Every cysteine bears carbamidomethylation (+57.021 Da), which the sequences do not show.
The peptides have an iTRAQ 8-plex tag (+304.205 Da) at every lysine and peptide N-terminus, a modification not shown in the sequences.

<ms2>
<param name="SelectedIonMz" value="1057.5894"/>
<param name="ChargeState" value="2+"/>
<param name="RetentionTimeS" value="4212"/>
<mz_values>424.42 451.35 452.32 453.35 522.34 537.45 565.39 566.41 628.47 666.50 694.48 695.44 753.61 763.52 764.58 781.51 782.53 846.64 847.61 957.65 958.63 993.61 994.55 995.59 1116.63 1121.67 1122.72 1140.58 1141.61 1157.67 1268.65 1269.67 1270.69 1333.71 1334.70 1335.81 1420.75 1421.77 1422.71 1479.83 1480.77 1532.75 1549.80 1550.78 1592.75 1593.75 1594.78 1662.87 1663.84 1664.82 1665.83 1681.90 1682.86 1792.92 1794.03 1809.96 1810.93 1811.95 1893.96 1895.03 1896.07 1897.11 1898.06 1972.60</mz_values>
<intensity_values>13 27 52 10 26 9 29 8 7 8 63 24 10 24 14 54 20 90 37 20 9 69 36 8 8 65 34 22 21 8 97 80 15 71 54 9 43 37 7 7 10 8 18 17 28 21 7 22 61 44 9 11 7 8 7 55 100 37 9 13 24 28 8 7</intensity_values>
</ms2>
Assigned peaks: 451.35 = y1; 522.34 = y2; 846.64 = y5; 1121.67 = y7; 1333.71 = y9; 1420.75 = y10; 1549.80 = y11; 1662.87 = y12; 452.32 = b1; 565.39 = b2; 694.48 = b3; 781.51 = b4; 993.61 = b6; 1140.58 = b7; 1268.65 = b8; 1479.83 = b10; 1592.75 = b11; 1663.84 = b12; 957.65 = y6-NH3; 1532.75 = y11-NH3; 763.52 = b4-H2O; 424.42 = a1; 537.45 = a2; 666.50 = a3; 753.61 = a4; 453.35 = b1 13C; 566.41 = b2 13C; 695.44 = b3 13C; 764.58 = b4-H2O 13C; 782.53 = b4 13C; 847.61 = y5 13C; 958.63 = y6-NH3 13C; 994.55 = b6 13C; 1122.72 = y7 13C; 1269.67 = b8 13C; 1334.70 = y9 13C; 1421.77 = y10 13C; 1550.78 = y11 13C; 1593.75 = b11 13C; 1664.82 = b12 13C
Call: FLESPDFQPNIAK
Chance of being right: 99%
Close rivals: nothing close
Modified residues: only the fixed ones; Mass error: -1.3 ppm; Matched intensity: 77%; Backbone bonds with an ion: 10 of 12; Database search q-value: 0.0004; Neutral mass: 2113.164 Da; Residues the ladder does not order: P5-D6, P9-N10

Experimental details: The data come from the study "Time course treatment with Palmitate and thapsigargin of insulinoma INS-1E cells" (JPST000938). Material from Rattus rattus was analysed. Recorded for this sample: material: INS-1E insulinoma cells; strain: INS-1E. Enzyme used for proteolysis: trypsin. Spectra from LTQ Orbitrap Velos, fragmentation method CID. Fragment m/z values are accurate only to about 0.5.